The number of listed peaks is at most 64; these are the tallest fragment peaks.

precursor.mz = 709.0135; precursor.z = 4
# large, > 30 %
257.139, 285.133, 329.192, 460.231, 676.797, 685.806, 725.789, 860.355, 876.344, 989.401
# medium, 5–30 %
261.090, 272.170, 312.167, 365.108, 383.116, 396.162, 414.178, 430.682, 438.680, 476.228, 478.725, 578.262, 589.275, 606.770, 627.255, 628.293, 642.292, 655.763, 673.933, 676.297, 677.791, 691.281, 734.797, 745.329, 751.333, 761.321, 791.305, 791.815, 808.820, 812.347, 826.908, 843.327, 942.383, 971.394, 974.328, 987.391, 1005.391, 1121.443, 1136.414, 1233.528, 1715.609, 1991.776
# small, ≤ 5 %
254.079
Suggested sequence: HFES[Phospho]TGRASAEGASMM[Oxidation]EDS[Phospho]SEMGPR
Conf.: 45%
Close rivals: HFESTGRAS[Phospho]AEGASMM[Oxidation]EDS[Phospho]SEMGPR (confidence 40%); HFEST[Phospho]GRASAEGASMM[Oxidation]EDS[Phospho]SEMGPR (confidence 10%)
Same sequence; the site is what is uncertain.
Neutral mass: 2832.025 Da
Interpreted peaks (best match): a2 = 257.139 | internal EM = 261.090 | y2 = 272.170 | b2 = 285.133 | y3-NH3 = 312.167 | y3 = 329.192 | b3-H2O = 396.162 | b3 = 414.178 | y8-H3PO4++ = 430.682 | y4 = 460.231 | b11-H3PO4++ = 578.262 | y5 = 589.275 | b12-H3PO4++ = 606.770 | b11++ = 627.255 | b13-H3PO4++ = 642.292 | b12++ = 655.763 | y6 = 676.297 | b14-H3PO4++ = 685.806 | b13++ = 691.281 | b14-H2O++ = 725.789 | b14++ = 734.797 | y7-H3PO4 = 745.329 | b15-H3PO4++ = 751.333 | b15-H2O++ = 791.305 | b15-NH3++ = 791.815 | y8-H3PO4 = 860.355 | y9-H3PO4 = 989.401 | y10-H3PO4 = 1136.414

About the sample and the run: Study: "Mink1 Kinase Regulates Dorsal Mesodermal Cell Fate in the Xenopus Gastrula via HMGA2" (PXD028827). Taxonomy: Xenopus tropicalis. Recorded for this sample: material: whole embryo lysate, soluble fraction; genotype: wild type; treatment: uninjected control; time: stage 12. MS/MS acquired on LTQ Orbitrap Elite.